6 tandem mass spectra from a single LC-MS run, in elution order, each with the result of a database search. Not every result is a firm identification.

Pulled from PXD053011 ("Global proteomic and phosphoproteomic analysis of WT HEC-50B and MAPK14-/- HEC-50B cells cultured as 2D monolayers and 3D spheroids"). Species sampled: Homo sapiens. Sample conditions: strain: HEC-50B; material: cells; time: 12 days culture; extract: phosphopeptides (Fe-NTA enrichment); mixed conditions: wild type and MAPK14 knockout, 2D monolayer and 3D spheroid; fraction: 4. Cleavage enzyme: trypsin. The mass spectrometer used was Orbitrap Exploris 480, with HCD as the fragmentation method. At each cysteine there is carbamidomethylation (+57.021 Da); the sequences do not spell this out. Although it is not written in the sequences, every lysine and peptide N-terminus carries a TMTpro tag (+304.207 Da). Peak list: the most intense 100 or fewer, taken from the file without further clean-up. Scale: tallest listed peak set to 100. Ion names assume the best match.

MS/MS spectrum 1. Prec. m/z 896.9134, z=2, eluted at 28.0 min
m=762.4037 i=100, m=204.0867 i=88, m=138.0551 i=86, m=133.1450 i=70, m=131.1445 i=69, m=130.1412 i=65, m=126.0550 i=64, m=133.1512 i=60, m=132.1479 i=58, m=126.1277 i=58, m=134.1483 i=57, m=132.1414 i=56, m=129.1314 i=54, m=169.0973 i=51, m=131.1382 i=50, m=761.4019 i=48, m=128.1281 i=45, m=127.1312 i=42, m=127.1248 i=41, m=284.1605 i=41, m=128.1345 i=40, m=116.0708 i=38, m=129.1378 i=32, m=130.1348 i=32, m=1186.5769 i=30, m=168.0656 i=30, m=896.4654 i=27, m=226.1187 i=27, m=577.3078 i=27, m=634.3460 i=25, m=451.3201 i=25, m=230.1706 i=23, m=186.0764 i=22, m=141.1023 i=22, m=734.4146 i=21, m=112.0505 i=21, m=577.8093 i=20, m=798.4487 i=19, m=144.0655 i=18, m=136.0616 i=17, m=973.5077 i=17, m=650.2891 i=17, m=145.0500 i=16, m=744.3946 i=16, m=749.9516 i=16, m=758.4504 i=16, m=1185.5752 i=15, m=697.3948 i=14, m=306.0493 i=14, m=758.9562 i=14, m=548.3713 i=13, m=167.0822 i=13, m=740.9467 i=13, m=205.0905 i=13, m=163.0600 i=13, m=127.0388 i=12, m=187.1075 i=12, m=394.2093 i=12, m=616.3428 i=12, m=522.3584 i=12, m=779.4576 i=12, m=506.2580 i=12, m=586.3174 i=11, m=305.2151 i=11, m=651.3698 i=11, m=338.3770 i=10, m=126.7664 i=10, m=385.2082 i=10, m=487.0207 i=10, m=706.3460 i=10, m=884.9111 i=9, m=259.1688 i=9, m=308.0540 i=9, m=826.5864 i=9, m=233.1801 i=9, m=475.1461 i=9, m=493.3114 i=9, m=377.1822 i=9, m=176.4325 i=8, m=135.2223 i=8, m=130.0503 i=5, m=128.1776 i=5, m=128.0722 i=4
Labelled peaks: y1 = 116.0708, tag reporter = 126.1277, tag reporter = 127.1248, tag reporter = 127.1312, tag reporter = 128.1281, tag reporter = 128.1345, tag reporter = 129.1314, tag reporter = 129.1378, tag reporter = 130.1348, tag reporter = 130.1412, tag reporter = 131.1382, tag reporter = 131.1445, tag reporter = 132.1414, tag reporter = 132.1479, tag reporter = 133.1450, tag reporter = 133.1512, tag reporter = 134.1483, y2-H2O = 169.0973, y2 = 187.1075, y3 = 284.1605, intact tag = 305.2151, y4-H2O = 394.2093, b4-H2O = 616.3428, b4 = 634.3460, a5 = 734.4146, b5-H2O = 744.3946, b5 = 762.4037, b7 = 973.5077, b10-H3PO4 = 1186.5769
Candidate peptides: {"ANGSQPNSGS(ph)PQPAP": "highly likely, 90%", "ANGSQPNS(ph)GSPQPAP": "less likely, 5%"}
Modified residues: phosphorylation on S10
Molecular formula: C65[13C]7H115N20[15N]2O29P

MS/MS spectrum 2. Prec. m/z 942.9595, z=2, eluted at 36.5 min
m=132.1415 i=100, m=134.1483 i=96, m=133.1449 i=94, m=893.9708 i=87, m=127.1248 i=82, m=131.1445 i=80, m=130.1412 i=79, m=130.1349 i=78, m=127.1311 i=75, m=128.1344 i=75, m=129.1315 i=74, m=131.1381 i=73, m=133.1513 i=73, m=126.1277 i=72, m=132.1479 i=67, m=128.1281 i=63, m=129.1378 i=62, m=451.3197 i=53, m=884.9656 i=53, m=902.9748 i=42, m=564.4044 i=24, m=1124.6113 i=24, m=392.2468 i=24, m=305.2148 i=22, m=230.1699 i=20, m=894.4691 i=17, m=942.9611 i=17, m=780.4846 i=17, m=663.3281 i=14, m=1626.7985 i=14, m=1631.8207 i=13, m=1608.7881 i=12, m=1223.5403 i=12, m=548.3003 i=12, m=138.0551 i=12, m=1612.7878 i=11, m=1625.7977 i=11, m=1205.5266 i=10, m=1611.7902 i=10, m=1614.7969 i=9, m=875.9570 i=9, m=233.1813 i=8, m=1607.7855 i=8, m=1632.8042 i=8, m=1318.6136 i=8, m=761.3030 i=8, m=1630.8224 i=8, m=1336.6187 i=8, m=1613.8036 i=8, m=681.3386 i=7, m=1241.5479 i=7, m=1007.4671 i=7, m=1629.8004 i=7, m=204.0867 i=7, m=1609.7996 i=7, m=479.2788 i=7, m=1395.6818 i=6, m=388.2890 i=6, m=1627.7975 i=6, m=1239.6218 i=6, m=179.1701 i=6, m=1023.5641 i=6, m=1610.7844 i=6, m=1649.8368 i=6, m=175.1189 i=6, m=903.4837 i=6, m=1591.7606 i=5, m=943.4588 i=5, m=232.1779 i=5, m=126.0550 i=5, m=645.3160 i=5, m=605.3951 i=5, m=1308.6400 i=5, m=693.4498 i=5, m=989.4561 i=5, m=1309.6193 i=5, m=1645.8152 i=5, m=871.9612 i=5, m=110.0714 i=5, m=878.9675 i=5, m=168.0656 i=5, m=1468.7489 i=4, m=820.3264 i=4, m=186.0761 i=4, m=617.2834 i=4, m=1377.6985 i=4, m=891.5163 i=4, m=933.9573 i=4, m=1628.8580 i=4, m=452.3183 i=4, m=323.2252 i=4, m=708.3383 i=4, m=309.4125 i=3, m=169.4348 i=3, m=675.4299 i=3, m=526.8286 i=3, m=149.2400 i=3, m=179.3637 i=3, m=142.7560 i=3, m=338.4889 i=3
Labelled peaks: tag reporter = 126.1277, tag reporter = 127.1248, tag reporter = 127.1311, tag reporter = 128.1281, tag reporter = 128.1344, tag reporter = 129.1315, tag reporter = 129.1378, tag reporter = 130.1349, tag reporter = 130.1412, tag reporter = 131.1381, tag reporter = 131.1445, tag reporter = 132.1415, tag reporter = 132.1479, tag reporter = 133.1449, tag reporter = 133.1513, tag reporter = 134.1483, intact tag = 305.2148, b1 = 392.2468, y1 = 451.3197, b2 = 479.2788, b3-H3PO4 = 548.3003, y2 = 564.4044, b4-H3PO4 = 663.3281, y3-H2O = 675.4299, y3 = 693.4498, b4 = 761.3030, y4 = 780.4846, y5-H2O = 891.5163, prec-H3PO4^2 = 893.9708, prec-H3PO4^2 13C = 894.4691, prec-H2O^2 = 933.9573, prec^2 = 942.9611, prec^2 13C = 943.4588, b7-H3PO4 = 1007.4671, y6 = 1023.5641, y7 = 1124.6113, b9-H3PO4 = 1223.5403, b10-H3PO4 = 1336.6187, y10-H3PO4 = 1395.6818
Candidate peptides: {"SSS(ph)DTNESEIK": "almost certain, 98%"}
Modified residues: phosphorylation on S3
Molecular formula: C62[13C]14H128N15[15N]4O33P

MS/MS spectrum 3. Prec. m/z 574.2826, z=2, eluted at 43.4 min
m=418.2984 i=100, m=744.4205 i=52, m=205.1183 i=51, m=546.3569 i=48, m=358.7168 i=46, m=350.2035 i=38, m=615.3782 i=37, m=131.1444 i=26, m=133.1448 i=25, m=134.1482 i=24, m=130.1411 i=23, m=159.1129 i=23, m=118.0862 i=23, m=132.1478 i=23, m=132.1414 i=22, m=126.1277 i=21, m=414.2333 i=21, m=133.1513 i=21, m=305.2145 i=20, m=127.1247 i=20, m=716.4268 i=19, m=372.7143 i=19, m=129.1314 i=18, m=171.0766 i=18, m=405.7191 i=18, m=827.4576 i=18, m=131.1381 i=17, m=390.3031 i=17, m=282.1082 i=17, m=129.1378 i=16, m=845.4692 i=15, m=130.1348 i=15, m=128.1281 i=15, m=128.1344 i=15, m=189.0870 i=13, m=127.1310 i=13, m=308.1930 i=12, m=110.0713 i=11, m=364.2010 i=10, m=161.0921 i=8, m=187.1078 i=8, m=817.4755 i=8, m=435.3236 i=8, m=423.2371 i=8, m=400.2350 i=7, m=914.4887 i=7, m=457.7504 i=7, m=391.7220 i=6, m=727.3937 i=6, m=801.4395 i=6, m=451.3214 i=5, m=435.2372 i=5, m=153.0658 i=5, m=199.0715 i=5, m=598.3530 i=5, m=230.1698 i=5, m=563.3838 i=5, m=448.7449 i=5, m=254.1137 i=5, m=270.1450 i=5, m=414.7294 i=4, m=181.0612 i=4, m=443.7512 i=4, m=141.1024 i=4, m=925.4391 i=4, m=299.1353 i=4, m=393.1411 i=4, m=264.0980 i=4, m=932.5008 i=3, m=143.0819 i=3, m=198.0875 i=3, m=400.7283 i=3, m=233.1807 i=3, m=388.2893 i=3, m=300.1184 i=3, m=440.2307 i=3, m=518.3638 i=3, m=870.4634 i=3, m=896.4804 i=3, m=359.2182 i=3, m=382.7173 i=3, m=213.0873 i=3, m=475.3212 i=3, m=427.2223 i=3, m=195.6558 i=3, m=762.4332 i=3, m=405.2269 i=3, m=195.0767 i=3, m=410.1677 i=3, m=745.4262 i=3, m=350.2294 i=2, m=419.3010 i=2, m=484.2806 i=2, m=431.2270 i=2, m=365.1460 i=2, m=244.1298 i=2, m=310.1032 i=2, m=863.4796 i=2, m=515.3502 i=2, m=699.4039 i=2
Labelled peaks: y1 = 118.0862, tag reporter = 126.1277, tag reporter = 127.1247, tag reporter = 127.1310, tag reporter = 128.1281, tag reporter = 128.1344, tag reporter = 129.1314, tag reporter = 129.1378, tag reporter = 130.1348, tag reporter = 130.1411, tag reporter = 131.1381, tag reporter = 131.1444, tag reporter = 132.1414, tag reporter = 132.1478, tag reporter = 133.1448, tag reporter = 133.1513, tag reporter = 134.1482, y2-H2O = 187.1078, y2 = 205.1183, intact tag = 305.2145, a1 = 390.3031, b1 = 418.2984, b1 13C = 419.3010, a2 = 518.3638, b2 = 546.3569, b3-H3PO4 = 615.3782, b4-H3PO4 = 744.4205, b4-H3PO4 13C = 745.4262, b5-H3PO4 = 845.4692, b5-H2O = 925.4391, b6-H3PO4 = 932.5008
Candidate peptides: {"LQS(ph)ETSV": "highly likely, 95%", "LQSET(ph)SV": "less likely, 5%"}
Modified residues: phosphorylation on S3
Molecular formula: C39[13C]7H80N9[15N]2O20P

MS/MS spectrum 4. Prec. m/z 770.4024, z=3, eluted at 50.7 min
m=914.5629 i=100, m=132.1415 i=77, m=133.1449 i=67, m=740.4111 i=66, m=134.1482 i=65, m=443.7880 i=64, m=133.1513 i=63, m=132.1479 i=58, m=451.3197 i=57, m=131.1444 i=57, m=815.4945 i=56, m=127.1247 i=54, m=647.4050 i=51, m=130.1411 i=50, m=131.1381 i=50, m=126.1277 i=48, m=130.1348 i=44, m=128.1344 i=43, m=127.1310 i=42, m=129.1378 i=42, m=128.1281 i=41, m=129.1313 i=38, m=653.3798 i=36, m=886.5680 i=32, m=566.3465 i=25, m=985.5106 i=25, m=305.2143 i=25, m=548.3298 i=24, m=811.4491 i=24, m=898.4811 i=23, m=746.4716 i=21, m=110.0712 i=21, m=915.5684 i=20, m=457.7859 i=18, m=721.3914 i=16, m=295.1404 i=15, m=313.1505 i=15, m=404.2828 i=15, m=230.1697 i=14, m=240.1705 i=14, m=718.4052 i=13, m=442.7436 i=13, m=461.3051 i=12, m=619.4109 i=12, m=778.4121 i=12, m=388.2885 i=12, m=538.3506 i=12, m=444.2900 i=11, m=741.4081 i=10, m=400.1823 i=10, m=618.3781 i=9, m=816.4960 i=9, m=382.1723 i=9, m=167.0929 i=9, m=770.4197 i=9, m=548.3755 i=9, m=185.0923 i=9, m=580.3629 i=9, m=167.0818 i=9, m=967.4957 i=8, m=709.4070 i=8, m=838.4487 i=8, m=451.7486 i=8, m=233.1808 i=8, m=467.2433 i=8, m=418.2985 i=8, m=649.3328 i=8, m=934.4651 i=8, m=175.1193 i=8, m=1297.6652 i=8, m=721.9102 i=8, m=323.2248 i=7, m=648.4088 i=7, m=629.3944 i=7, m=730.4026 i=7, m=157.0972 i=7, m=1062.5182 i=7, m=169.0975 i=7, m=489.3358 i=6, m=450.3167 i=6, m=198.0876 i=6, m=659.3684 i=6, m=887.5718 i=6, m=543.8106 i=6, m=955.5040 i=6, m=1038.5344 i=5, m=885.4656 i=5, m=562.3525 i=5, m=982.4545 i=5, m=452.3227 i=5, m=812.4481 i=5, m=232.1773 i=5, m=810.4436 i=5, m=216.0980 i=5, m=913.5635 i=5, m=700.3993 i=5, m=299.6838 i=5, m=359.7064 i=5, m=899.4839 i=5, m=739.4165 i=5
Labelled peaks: tag reporter = 126.1277, tag reporter = 127.1247, tag reporter = 127.1310, tag reporter = 128.1281, tag reporter = 128.1344, tag reporter = 129.1313, tag reporter = 129.1378, tag reporter = 130.1348, tag reporter = 130.1411, tag reporter = 131.1381, tag reporter = 131.1444, tag reporter = 132.1415, tag reporter = 132.1479, tag reporter = 133.1449, tag reporter = 133.1513, tag reporter = 134.1482, intact tag = 305.2143, b1 = 404.2828, y1 = 451.3197, y1 13C = 452.3227, y2 = 538.3506, b3 = 562.3525, y3 = 653.3798, b5-H3PO4 = 718.4052, y4 = 740.4111, y4 13C = 741.4081, y6 = 955.5040, b7-H2O = 982.4545
Candidate peptides: {"VSASS(ph)PSLAVASQSDSK": "more likely than not, 70%", "VSAS(ph)SPSLAVASQSDSK": "less likely, 30%"}

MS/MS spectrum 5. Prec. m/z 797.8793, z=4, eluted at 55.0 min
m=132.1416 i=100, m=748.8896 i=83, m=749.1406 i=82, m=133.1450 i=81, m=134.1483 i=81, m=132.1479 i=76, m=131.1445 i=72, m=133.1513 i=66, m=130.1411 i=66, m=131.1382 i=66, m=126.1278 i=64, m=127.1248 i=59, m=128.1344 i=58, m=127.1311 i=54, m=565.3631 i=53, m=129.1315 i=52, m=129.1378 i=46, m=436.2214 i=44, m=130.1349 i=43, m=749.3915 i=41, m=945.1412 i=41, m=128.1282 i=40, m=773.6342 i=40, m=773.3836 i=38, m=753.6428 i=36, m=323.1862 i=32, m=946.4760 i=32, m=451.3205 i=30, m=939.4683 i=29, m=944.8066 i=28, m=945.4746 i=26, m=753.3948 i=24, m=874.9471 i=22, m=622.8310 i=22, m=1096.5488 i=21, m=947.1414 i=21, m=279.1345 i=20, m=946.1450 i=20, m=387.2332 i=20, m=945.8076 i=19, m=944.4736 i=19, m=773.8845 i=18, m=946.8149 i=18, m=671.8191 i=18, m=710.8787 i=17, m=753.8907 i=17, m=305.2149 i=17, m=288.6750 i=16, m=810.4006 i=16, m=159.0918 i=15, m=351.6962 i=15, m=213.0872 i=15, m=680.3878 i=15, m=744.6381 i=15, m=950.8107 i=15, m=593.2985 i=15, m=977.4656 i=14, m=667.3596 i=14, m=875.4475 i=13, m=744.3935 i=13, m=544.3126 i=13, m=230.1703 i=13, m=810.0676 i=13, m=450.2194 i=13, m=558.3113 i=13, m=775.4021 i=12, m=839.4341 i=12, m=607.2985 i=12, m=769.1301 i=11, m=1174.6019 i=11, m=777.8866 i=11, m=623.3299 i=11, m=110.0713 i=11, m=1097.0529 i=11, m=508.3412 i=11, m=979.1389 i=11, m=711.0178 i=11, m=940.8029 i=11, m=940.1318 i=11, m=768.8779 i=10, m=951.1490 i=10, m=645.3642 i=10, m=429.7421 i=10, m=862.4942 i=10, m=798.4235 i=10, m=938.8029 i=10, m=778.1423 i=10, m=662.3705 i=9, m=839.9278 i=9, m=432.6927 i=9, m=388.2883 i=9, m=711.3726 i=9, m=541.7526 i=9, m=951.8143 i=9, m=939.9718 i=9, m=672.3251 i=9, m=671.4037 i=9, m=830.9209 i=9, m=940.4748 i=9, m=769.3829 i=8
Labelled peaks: tag reporter = 126.1278, tag reporter = 127.1248, tag reporter = 127.1311, tag reporter = 128.1282, tag reporter = 128.1344, tag reporter = 129.1315, tag reporter = 129.1378, tag reporter = 130.1349, tag reporter = 130.1411, tag reporter = 131.1382, tag reporter = 131.1445, tag reporter = 132.1416, tag reporter = 132.1479, tag reporter = 133.1450, tag reporter = 133.1513, tag reporter = 134.1483, imm(W) = 159.0918, b2^2 = 288.6750, intact tag = 305.2149, b3-H3PO4^2 = 323.1862, b4-H3PO4^2 = 351.6962, b6-H3PO4^2 = 429.7421, b5^2 = 450.2194, y1 = 451.3205, y2 = 508.3412, b8-H2O^2 = 541.7526, b9-H3PO4^2 = 558.3113, y3 = 565.3631, b9^2 = 607.2985, b10-H3PO4^2 = 622.8310, b10-H3PO4^2 13C = 623.3299, b3-H3PO4 = 645.3642, y9-H3PO4^2 = 667.3596, b10^2 = 671.8191, b10^2 13C = 672.3251, y4 = 680.3878, y10-H3PO4^2 = 710.8787, prec-H3PO4^4 = 773.3836, prec-H3PO4^4 13C = 773.6342, prec-H3PO4^4 13C2 = 773.8845, y11-H3PO4^2 = 775.4021, y12-H3PO4^2 = 839.4341, y6-H3PO4 = 862.4942, y13-H3PO4^2 = 874.9471, y13-H3PO4^2 13C = 875.4475, y14-H3PO4^2 = 939.4683, y14-H3PO4^2 13C = 939.9718, y14-H3PO4^2 13C2 = 940.4748, y18-H3PO4^2 = 1096.5488, y18-H3PO4^2 13C = 1097.0529, y20-H3PO4^2 = 1174.6019
Candidate peptides: {"RDS(ph)GVGSGLEAQESWERLS(ph)DGGK": "highly likely, 95%"}
Modified residues: phosphorylation on S3 and phosphorylation on S19
Molecular formula: C115[13C]14H210N34[15N]4O51P2

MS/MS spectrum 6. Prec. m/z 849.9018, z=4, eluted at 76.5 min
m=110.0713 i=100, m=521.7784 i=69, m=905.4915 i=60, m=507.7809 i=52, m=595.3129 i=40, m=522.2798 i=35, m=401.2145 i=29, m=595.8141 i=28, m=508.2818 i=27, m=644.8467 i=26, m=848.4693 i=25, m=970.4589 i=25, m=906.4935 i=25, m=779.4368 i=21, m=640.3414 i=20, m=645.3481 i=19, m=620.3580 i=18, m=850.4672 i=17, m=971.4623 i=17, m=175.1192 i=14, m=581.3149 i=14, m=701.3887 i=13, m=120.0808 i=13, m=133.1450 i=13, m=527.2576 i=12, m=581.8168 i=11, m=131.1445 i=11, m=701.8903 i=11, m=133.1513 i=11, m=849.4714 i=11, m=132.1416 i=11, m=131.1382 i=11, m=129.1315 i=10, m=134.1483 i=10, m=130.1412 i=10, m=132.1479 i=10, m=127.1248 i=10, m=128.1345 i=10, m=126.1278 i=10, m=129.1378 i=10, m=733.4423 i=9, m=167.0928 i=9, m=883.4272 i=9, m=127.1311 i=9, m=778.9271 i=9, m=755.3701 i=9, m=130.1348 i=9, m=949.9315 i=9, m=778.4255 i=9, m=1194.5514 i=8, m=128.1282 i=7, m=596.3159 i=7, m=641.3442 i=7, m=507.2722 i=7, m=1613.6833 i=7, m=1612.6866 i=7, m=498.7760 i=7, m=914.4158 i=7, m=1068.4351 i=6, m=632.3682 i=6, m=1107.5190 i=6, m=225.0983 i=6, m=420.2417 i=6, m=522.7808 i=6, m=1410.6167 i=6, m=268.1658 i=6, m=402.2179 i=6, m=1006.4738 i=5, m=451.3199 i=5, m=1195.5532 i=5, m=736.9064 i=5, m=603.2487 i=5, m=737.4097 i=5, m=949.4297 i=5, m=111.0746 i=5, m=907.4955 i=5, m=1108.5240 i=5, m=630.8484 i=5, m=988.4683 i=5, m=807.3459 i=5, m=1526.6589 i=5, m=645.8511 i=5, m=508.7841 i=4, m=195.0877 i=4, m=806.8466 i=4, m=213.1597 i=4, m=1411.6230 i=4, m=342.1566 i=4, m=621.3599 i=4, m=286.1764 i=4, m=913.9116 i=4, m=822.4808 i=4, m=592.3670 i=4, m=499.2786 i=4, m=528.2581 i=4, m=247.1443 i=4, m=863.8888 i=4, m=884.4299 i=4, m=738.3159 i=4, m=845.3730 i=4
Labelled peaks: imm(H) = 110.0713, imm(H) 13C = 111.0746, imm(F) = 120.0808, tag reporter = 126.1278, tag reporter = 127.1248, tag reporter = 127.1311, tag reporter = 128.1282, tag reporter = 128.1345, tag reporter = 129.1315, tag reporter = 129.1378, tag reporter = 130.1348, tag reporter = 130.1412, tag reporter = 131.1382, tag reporter = 131.1445, tag reporter = 132.1416, tag reporter = 132.1479, tag reporter = 133.1450, tag reporter = 133.1513, tag reporter = 134.1483, int GH-CO = 167.0928, y1 = 175.1192, int GH = 195.0877, int VL = 213.1597, int SH = 225.0983, int FV = 247.1443, int LAT-H2O = 268.1658, int LAT = 286.1764, int GHF = 342.1566, y3 = 401.2145, y3 13C = 402.2179, b1 = 420.2417, b2 = 507.2722, b7^2 = 521.7784, b7^2 13C = 522.2798, b7^2 13C2 = 522.7808, y5-H3PO4 = 527.2576, y5-H3PO4 13C = 528.2581, a3 = 592.3670, b8^2 = 595.3129, b8^2 13C = 595.8141, b8^2 13C2 = 596.3159, y10^2 = 603.2487, b3 = 620.3580, b3 13C = 621.3599, y6-H3PO4 = 640.3414, y6-H3PO4 13C = 641.3442, b9^2 = 644.8467, b9^2 13C = 645.3481, b9^2 13C2 = 645.8511, b10^2 = 701.3887, b10^2 13C = 701.8903, b4 = 733.4423, b11^2 = 736.9064, b11^2 13C = 737.4097, y6 = 738.3159, y7-H3PO4 = 755.3701, b12-H2O^2 = 778.4255, b12-H2O^2 13C = 778.9271, y15-H3PO4^2 = 806.8466, y15-H3PO4^2 13C = 807.3459, y8-H3PO4 = 883.4272, y8-H3PO4 13C = 884.4299, b6 = 905.4915, b6 13C = 906.4935, b6 13C2 = 907.4955, y17-H3PO4^2 = 913.9116, y17-H3PO4^2 13C = 914.4158, y18-H3PO4^2 = 949.4297, y18-H3PO4^2 13C = 949.9315, y9-H3PO4 = 970.4589, y9-H3PO4 13C = 971.4623, y9 = 1068.4351, y10-H3PO4 = 1107.5190, y10-H3PO4 13C = 1108.5240, y11-H3PO4 = 1194.5514, y11-H3PO4 13C = 1195.5532, y13-H3PO4 = 1410.6167, y13-H3PO4 13C = 1411.6230, y15-H3PO4 = 1612.6866, y15-H3PO4 13C = 1613.6833
Candidate peptides: {"DSLLDGHFVLATLSDTDSHSQDLGS(ph)PER": "almost certain, 99%"}
Modified residues: phosphorylation on S25
Molecular formula: C135[13C]7H224N37[15N]2O55P